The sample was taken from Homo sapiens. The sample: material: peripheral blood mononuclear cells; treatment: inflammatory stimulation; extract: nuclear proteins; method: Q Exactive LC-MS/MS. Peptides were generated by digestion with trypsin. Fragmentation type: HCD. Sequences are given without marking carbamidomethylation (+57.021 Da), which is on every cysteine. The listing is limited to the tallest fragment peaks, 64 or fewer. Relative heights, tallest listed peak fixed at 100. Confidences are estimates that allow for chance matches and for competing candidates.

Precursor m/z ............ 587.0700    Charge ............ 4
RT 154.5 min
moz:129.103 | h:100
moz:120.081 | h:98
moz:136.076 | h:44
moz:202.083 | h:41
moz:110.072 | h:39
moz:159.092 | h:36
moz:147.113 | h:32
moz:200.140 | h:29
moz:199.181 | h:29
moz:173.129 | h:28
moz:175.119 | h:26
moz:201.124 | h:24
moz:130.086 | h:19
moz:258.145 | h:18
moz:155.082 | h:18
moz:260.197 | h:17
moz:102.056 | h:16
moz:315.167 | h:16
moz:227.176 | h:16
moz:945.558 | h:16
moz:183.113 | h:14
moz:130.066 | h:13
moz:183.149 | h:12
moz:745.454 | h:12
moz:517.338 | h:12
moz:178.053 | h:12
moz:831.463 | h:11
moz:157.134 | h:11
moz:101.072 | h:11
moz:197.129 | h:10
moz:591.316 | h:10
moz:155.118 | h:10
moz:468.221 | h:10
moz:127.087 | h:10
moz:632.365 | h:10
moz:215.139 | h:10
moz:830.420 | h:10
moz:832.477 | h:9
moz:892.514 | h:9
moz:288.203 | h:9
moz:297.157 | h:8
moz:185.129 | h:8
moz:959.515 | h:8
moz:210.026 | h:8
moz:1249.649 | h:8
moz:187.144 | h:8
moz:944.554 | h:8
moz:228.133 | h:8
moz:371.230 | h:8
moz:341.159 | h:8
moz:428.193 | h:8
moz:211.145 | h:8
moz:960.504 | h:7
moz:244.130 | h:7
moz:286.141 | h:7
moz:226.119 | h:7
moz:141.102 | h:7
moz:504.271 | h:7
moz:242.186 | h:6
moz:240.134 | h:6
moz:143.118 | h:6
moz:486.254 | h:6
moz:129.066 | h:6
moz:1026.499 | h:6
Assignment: LSNLPGWSLKDGNAFLDKELK
Match confidence: 0.99
Mods: none
Monoisotopic mass: 2344.2427 Da
Intensity explained: 48%
Cleavages seen: 10 of 20
From protein: Integrator complex subunit 9 (INTS9, Q9NV88)
Protein's organism: Homo sapiens
Precursor neutral mass: 2344.251 Da
Residues whose order the peaks leave open: L1-S2, P5-K10, D11-A14, K18-E19
Assigned peaks:
ion	m/z
immonium E	102.056
immonium F	120.081
y1-H2O+	129.103
y1-NH3+	130.086
y1+	147.113
immonium W	159.092
a2+	173.129
b2-H2O+	183.113
b2+	201.124
y2-H2O+	242.186
y2+	260.197
b3-H2O+	297.157
b3+	315.167
y3-H2O+	371.230
int PGWS	428.193
y4+	517.338
y5+	632.365
y6+	745.454
y7+	892.514
y8-H2O+	945.558
y17++	959.515
y11+	1249.649